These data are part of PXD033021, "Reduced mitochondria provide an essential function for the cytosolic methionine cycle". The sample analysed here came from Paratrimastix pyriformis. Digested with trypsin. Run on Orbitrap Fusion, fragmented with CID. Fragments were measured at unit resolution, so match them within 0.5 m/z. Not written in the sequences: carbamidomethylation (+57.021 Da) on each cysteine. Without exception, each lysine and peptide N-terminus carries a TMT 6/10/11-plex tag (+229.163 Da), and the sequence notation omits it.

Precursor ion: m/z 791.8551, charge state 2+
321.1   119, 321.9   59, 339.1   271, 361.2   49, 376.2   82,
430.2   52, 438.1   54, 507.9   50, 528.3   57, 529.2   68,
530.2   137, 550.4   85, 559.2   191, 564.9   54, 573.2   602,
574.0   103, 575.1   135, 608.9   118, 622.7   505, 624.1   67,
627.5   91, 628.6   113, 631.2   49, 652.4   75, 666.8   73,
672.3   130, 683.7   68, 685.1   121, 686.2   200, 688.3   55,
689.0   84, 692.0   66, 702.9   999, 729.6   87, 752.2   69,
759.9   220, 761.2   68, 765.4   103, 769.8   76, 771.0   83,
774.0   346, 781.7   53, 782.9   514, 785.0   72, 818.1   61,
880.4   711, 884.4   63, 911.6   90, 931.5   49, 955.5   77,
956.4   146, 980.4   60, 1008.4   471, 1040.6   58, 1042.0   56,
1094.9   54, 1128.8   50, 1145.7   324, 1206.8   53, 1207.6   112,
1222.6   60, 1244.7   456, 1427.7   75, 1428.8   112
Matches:
1. MYQIDQHVCC (0.99)
Calculated mass: 1581.6941 Da; Matched intensity: 61%; Cleavages seen: 8 of 9; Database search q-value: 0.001; Protein match: Proteasome subunit alpha type (PAPYR_10613, A0ABQ8UAK2); Position in protein: 64-73; Organism: Paratrimastix pyriformis; Termini: one end was not made by the enzyme
Peak assignments: 321.1: y2-H2O; 339.1: y2; 361.2: b1; 438.1: y3; 530.2: y8^2; 573.2: b7^2; 575.1: y4; 622.7: b8^2; 652.4: b3; 686.2: y5-NH3; 702.9: y5 or b9^2; 765.4: b4; 782.9: prec-H2O^2; 818.1: y6; 880.4: b5; 931.5: y7; 980.4: a6; 1008.4: b6; 1145.7: b7; 1222.6: y9; 1244.7: b8